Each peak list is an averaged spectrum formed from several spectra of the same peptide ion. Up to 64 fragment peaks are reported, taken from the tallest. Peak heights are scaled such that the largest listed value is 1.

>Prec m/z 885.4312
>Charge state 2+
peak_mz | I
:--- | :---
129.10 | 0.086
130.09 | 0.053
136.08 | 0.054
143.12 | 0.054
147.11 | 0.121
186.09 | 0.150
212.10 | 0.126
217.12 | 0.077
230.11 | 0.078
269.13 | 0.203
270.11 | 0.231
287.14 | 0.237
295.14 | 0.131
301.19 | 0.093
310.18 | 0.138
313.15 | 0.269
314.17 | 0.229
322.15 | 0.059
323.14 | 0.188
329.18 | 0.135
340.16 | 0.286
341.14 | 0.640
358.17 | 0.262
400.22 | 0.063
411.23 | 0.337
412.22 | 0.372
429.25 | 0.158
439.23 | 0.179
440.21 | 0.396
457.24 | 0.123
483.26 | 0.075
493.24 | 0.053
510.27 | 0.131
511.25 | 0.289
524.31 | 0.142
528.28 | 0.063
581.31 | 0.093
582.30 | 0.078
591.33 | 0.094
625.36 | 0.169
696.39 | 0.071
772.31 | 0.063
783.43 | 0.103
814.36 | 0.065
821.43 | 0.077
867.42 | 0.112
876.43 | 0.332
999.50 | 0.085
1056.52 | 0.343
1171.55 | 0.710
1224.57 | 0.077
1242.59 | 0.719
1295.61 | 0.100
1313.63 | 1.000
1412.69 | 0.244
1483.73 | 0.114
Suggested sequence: QGTAVAAN[+0.9840]GDTSATITYK
Confidence: confident, 99%
Modified residues: deamidation on N8 | Bonds covered: 14 of 17
Identified fragments: [(129.10, "y1-H2O"), (130.09, "y1-NH3"), (136.08, "imm Y"), (147.11, "y1"), (186.09, "b2"), (212.10, "GTA-H2O internal"), (230.11, "GTA internal"), (269.13, "b3-H2O"), (270.11, "b3-NH3"), (287.14, "b3"), (310.18, "y2"), (329.18, "GTAV internal"), (340.16, "b4-H2O"), (341.14, "b4-NH3"), (358.17, "b4"), (411.23, "y3"), (429.25, "a5"), (439.23, "b5-H2O"), (440.21, "b5-NH3"), (457.24, "b5"), (510.27, "b6-H2O"), (511.25, "b6-NH3"), (524.31, "y4"), (528.28, "b6"), (581.31, "b7-H2O"), (625.36, "y5"), (783.43, "y7"), (876.43, "p-H2O^2"), (999.50, "y9"), (1056.52, "y10"), (1171.55, "y11"), (1224.57, "y12-H2O"), (1242.59, "y12"), (1295.61, "y13-H2O"), (1313.63, "y13"), (1412.69, "y14"), (1483.73, "y15")]

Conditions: The sample material stems from Escherichia coli. Note that fragmentation was by HCD.